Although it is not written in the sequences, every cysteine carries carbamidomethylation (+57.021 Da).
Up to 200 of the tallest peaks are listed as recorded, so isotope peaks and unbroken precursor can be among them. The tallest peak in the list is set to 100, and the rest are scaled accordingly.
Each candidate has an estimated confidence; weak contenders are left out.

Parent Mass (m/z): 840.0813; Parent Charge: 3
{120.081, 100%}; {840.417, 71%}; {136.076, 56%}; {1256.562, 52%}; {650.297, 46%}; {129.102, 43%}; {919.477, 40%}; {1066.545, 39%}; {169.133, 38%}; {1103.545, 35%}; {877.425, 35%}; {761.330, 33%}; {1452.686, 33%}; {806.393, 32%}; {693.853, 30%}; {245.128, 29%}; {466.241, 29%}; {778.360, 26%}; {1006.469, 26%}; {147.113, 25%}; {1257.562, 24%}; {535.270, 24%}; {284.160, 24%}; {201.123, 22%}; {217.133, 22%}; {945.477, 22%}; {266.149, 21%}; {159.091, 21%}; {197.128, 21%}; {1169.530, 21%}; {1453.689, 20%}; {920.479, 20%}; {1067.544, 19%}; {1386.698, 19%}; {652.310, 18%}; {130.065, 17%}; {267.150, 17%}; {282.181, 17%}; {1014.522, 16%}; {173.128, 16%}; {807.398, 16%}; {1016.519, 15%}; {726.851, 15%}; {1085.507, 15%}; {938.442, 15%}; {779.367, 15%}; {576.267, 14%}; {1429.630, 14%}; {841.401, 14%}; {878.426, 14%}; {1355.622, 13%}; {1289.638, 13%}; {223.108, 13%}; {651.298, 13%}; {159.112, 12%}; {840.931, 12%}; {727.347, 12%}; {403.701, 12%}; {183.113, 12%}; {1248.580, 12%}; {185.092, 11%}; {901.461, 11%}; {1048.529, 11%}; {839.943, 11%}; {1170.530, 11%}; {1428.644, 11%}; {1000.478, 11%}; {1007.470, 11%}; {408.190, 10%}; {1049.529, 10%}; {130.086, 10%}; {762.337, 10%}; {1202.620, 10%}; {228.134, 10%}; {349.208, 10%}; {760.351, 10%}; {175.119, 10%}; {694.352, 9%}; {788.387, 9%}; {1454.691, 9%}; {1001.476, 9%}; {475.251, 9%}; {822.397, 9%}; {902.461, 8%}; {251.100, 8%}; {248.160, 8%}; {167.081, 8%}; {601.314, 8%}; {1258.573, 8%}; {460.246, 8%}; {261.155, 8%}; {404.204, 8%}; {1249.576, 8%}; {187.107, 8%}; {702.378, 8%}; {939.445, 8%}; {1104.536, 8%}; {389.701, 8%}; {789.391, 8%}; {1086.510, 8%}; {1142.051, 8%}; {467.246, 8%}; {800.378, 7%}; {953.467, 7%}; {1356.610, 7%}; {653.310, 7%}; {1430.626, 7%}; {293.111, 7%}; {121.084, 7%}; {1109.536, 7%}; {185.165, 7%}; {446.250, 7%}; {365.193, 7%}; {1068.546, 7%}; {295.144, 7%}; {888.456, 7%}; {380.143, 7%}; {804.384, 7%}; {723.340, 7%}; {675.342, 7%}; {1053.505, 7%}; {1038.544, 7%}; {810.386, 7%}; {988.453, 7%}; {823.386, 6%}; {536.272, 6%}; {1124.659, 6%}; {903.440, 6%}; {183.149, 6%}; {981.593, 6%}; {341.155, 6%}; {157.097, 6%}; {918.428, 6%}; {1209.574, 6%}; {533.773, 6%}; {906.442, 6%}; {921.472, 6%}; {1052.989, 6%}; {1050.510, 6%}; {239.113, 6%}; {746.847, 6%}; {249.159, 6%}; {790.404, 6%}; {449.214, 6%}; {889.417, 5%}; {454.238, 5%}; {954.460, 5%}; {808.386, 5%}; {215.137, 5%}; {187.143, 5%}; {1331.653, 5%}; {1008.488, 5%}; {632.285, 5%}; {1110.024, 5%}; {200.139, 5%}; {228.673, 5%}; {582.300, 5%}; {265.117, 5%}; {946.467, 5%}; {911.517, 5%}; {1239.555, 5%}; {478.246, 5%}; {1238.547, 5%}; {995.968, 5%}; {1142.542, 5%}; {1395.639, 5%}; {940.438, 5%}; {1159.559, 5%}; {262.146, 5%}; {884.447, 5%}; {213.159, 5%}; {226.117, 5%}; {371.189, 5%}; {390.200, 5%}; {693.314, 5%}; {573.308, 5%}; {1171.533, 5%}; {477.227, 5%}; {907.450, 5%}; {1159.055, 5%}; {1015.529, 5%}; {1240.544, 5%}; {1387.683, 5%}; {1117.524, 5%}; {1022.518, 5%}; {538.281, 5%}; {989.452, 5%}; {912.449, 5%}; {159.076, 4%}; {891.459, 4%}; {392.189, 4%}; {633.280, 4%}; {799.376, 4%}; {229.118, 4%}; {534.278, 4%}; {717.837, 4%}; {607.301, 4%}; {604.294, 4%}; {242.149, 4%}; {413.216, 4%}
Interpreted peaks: 147.11 y1, 248.16 y2, 349.21 y3, 478.25 y4, 535.27 y5, 778.36 y7, 877.43 y8, 1006.47 y9, 1169.53 y10, 1256.56 y11, 1355.62 y12, 1452.69 y13, 726.85 y13^2, 800.38 y14^2, 228.13 b2, 365.19 b3, 466.24 b4, 806.39 b7, 403.70 b7^2, 919.48 b8, 460.25 b8^2, 1066.55 b9, 533.77 b9^2, 582.30 b10^2, 1085.51 b19^2, 129.10 y1-H2O, 130.09 y1-NH3, 632.29 y6-NH3, 760.35 y7-H2O, 761.33 y7-NH3, 988.45 y9-H2O, 576.27 y10-H2O^2, 1238.55 y11-H2O, 717.84 y13-H2O^2, 449.21 b4-NH3, 788.39 b7-H2O, 901.46 b8-H2O, 1048.53 b9-H2O, 200.14 a2, 1038.54 a9, 159.11 VS-CO internal, 169.13 PV-CO internal, 187.11 VS internal, 197.13 PV internal, 201.12 EV-CO internal, 217.13 FP-CO internal, 223.11 SY-CO internal, 229.12 EV internal, 239.11 HT internal, 245.13 FP internal, 251.10 SY internal, 265.12 YE-CO internal, 266.15 PVS-H2O internal, 284.16 PVS internal, 293.11 YE internal, 380.14 SYE internal, 601.31 PGWIF internal, 120.08 immonium F, 136.08 immonium Y, 159.09 immonium W, 121.08 immonium F iso1, 404.20 b7^2 iso1, 467.25 b4 iso1, 534.28 b9^2 iso1, 536.27 y5 iso1, 727.35 y13^2 iso1, 762.34 y7-NH3 iso1, 779.37 y7 iso1, 789.39 b7-H2O iso1, 807.40 b7 iso1, 878.43 y8 iso1, 902.46 b8-H2O iso1, 920.48 b8 iso1, 989.45 y9-H2O iso1, 1007.47 y9 iso1, 1049.53 b9-H2O iso1, 1067.54 b9 iso1, 1068.55 b9 iso2, 1170.53 y10 iso1, 1171.53 y10 iso2, 1239.56 y11-H2O iso1, 1257.56 y11 iso1, 1258.57 y11 iso2, 1453.69 y13 iso1, 1454.69 y13 iso2
Hits:
- INHTPGWIFPVSYEVENGETTK, 99%
Molecular formula: C115H168N28O36; Calculated monoisotopic mass: 2517.2176 Da; Precursor error: +1.8 ppm; Bond coverage: 17 of 21; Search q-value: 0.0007; Measured neutral mass: 2517.222 Da; Stretches of unproven order: I1-N2, P5-W7, E16-N17

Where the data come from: The protease used was trypsin. Fragmentation by HCD; spectra measured on Q Exactive HF.